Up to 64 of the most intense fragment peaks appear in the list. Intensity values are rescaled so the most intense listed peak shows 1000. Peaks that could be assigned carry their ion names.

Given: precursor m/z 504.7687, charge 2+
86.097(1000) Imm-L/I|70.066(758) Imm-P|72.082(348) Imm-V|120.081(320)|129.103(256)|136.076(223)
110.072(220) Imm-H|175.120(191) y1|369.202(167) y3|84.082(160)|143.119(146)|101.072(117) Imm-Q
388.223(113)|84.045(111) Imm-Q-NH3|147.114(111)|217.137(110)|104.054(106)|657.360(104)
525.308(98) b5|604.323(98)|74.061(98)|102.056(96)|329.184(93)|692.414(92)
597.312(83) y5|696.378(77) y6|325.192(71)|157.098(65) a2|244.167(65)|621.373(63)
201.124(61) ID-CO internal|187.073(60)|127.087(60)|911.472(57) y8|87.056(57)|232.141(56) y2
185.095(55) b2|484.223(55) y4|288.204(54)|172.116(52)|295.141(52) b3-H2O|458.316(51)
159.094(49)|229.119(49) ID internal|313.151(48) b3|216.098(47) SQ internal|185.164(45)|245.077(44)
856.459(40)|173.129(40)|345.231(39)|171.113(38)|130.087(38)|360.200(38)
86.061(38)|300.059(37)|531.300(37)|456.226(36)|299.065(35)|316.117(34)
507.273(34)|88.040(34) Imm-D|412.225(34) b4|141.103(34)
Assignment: PSQVIDHGR, confident, 99%
Molecular formula: C42H69N15O14; Calculated mass: 1007.5148 Da; Precursor error: +7.9 ppm; Matched intensity: 53%; From protein: Choline dehydrogenase, mitochondrial (CHDH, Q8NE62); Taxon: Homo sapiens; Precursor neutral mass: 1007.523 Da; Specificity: one end was not made by the enzyme; Order taken from the database: none

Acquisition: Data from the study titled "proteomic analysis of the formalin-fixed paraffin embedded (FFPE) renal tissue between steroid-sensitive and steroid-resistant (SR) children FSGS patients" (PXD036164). The sample is from Homo sapiens. The sample: material: kidney biopsy, formalin-fixed paraffin-embedded; clinical group: focal segmental glomerulosclerosis (children). Protein digestion was performed with trypsin. Instrument: Q Exactive HF; fragmentation: HCD.